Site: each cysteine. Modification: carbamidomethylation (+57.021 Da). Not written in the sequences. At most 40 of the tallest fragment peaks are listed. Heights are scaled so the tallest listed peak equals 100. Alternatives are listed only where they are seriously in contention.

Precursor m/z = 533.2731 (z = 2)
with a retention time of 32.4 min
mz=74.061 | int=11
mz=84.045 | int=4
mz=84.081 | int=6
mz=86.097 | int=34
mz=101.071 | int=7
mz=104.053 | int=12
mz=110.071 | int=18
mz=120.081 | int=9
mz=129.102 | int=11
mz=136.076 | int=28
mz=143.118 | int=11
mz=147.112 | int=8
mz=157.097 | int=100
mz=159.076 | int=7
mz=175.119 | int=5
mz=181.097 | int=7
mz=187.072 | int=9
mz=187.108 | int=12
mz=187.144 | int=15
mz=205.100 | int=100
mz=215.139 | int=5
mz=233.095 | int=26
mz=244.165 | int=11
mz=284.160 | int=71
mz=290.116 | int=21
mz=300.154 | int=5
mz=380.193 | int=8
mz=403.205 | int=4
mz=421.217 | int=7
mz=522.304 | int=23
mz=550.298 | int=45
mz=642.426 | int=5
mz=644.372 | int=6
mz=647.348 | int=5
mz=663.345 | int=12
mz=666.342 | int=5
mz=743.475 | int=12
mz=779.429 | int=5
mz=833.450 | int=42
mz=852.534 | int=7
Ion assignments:
mz,ion
187.108,y2
284.160,y3
421.217,y4
663.345,y6
833.450,y8
233.095,b2
290.116,b3
403.205,b4
74.061,a1
205.100,a2
300.154,internal-GIE
380.193,internal-ELH
84.045,imm E-H2O
86.097,imm L/I
104.053,imm M
110.071,imm H
Leading candidate: TMGIELHPPA
Certainty: 99%
Could also be: -
Modifications: none
Formula: C47H76N12O14S
Monoisotopic mass: 1064.5325 Da
Precursor mass error: -0.8 ppm
Share of listed intensity explained: 52%
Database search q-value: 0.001
Protein: 40S ribosomal protein S3 (NEZAVI_LOCUS4029, A0A9P0GZE3)
Residues: 226-235
Species: Nezara viridula
Observed mass: 1064.532 Da
Cleavage: one end was not made by the enzyme

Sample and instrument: The sample was obtained from Nezara viridula. Conditions of this sample: material: salivary glands; sex and stage: mature female; extract: soluble protein extract, trypsin digest. enzyme=trypsin. The measurements were made on Q Exactive Plus.